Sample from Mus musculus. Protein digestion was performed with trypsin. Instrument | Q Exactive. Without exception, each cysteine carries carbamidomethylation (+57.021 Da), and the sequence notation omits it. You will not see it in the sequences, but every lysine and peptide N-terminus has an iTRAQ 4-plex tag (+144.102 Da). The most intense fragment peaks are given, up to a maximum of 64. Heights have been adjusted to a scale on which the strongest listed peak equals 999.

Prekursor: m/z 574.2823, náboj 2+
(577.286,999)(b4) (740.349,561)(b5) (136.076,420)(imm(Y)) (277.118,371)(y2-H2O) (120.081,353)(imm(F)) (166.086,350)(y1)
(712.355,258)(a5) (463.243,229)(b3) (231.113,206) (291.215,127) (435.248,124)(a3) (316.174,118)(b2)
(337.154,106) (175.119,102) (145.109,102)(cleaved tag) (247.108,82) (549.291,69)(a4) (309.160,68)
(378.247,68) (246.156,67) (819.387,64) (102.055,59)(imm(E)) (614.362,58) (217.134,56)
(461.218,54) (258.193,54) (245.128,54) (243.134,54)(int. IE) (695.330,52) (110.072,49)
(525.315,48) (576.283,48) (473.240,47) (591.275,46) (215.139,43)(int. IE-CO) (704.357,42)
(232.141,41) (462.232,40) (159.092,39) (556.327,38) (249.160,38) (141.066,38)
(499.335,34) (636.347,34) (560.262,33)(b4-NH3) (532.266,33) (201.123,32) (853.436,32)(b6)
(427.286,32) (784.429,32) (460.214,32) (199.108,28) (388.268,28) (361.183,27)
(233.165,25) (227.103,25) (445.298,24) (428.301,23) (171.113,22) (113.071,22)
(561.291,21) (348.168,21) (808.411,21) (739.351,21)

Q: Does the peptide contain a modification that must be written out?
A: Negative.

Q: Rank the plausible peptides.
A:
#1 GNFNYIEF [0.98]